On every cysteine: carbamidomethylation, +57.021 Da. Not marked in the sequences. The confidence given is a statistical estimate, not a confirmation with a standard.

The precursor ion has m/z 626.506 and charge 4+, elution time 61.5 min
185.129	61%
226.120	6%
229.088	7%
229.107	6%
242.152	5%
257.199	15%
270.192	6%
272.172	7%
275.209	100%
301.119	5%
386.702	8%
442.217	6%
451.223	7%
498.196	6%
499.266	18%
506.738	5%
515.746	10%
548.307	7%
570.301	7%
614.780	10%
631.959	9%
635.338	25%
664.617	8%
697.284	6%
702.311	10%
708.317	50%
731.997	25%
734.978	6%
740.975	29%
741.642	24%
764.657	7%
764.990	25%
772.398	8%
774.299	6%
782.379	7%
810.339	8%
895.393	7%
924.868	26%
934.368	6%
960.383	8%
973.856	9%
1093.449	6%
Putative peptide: LAGGDIRPDS[+79.9663]DT[+79.9663]DEEHSSADKK
Match confidence: fairly high, 90%
Theoretical neutral mass: 2501.9949 Da
Cleavages seen: 9 of 21
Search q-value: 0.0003
Organism: Caenorhabditis elegans
Observed mass: 2501.995 Da
Ion assignments: 275.209 y2+; 185.129 b2+; 635.338 y6+; 257.199 y2-H2O+; 614.780 y11-H3PO4++; 515.746 y9++; 772.398 y7+; 386.702 y7++; 548.307 y5+; 451.223 y8++; 442.217 y8-H2O++; 270.192 internal-IR; 697.284 y17+++; 506.738 y9-H2O++; 242.152 b3+

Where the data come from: Biological source: Caenorhabditis elegans. Young adult worms sonicated in PTS buffer; biotinylated proteins enriched on streptavidin agarose; reduced, alkylated, trypsin digested, detergent removed, C18 desalted. Recorded for this sample: material: whole animals, neuronal proteins labelled by TurboID; genotype: pan-neuronal pkc-1(A160E) gain of function; pan-neuronal TurboID; time: young adult; extract: streptavidin-enriched proteins, phosphopeptides. Protease for the digest: trypsin. Peptides were fragmented with HCD and the spectra were recorded on Q Exactive HF.